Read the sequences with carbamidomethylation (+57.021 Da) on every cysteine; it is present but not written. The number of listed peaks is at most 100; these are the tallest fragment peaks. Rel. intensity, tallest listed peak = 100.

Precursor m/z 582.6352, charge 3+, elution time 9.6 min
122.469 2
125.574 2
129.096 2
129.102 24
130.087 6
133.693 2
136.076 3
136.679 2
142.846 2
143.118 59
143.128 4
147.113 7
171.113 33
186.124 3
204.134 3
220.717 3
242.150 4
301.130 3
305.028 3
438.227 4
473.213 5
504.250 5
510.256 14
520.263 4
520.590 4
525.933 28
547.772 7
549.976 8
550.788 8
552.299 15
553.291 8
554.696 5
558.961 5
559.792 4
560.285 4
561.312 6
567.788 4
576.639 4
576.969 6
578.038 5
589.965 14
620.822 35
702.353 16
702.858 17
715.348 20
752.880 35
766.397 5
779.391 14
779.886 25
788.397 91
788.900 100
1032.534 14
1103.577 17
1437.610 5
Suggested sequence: AVATYHANTEREQKK - firm, 99%
PTMs: none
Chemical formula: C74H120N24O25
Precursor mass error: -1.1 ppm
Share of listed intensity explained: 75%
Cleavages seen: 7 of 14
Protein: SWI/SNF-related matrix-associated actin-dependent regulator of chromatin subfamily A member 4 (SMARCA4, P51532)
Order not shown by the fragments: A1-V2, N8-K14
Peaks accounted for: {"147.113": "y1", "1032.534": "y8", "1103.577": "y9", "552.299": "y9++", "620.822": "y10++", "702.353": "y11++", "752.880": "y12++", "788.397": "y13++", "525.933": "y13+++", "171.113": "b2", "242.150": "b3", "129.102": "y1-H2O", "130.087": "y1-NH3", "779.391": "y13-H2O++", "779.886": "y13-NH3++", "143.118": "a2", "301.130": "YH internal", "473.213": "ATYH internal", "136.076": "immonium Y", "702.858": "y11++ 13C", "788.900": "y13++ 13C"}

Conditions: Sample: Homo sapiens. Experimental condition: strain: U2OS; treatment: untreated; time: 0 h; extract: His10-SUMO-2 conjugate purification (denaturing). The proteins had been digested by trypsin. Acquired with HCD fragmentation.